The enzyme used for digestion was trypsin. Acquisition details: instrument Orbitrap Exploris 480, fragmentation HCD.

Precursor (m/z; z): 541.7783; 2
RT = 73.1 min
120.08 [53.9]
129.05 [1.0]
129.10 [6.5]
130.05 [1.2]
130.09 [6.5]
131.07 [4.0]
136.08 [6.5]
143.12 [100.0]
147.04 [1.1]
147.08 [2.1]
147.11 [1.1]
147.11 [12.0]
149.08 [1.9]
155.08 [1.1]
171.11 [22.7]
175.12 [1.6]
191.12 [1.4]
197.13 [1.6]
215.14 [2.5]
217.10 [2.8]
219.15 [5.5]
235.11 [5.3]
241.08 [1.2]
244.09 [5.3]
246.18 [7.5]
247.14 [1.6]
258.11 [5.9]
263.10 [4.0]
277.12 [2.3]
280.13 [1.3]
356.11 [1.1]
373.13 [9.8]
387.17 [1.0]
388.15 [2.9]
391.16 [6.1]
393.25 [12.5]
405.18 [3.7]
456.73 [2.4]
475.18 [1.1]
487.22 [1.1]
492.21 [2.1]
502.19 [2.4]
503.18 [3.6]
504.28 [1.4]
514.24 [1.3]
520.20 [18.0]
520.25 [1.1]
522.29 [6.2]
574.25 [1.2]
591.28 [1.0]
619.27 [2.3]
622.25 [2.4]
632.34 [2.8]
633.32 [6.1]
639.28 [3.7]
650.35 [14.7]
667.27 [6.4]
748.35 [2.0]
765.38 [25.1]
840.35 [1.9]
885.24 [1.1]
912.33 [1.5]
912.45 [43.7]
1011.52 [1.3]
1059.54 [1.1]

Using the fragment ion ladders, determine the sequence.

Precursor m/z 541.7783 at 2+ works out to 1081.542 Da neutral mass.

Take water plus a proton (19.018) as the start and read the y series from the C-terminus:
y1 147.11: +128.09 = K
y2 246.18: +99.07 = V
y3 393.25: +147.07 = F
y4 522.29: +129.04 = E
y5 650.35: +128.06 = Q
y6 765.38: +115.03 = D
y7 912.45: +147.07 = F
y8 1011.52: +99.07 = V
Beyond the last y ion, up to the whole peptide (MH+): 71.03 = A

Matched to AVFDQEFVK, 1081.544 Da calc.

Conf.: confident, 99%
Interpreted peaks: 143.12 a2, 120.08 F immonium, 912.45 y7, 765.38 y6, 171.11 b2, 520.20 int FDQE, 650.35 y5, 393.25 y3, 147.11 y1, 373.13 int DQE, 246.18 y2, 129.10 y1-H2O, 130.09 y1-NH3, 522.29 y4, 391.16 int FDQ, 633.32 y5-NH3, 258.11 int QE, 219.15 int VF-CO, 235.11 int FD-CO, 244.09 int DQ, 263.10 int FD, 405.18 int QEF, 632.34 y5-H2O, 456.73 y7²⁺, 277.12 int EF, 748.35 y6-NH3, 247.14 int VF, 504.28 y4-H2O, 1011.52 y8, 387.17 int QEF-H2O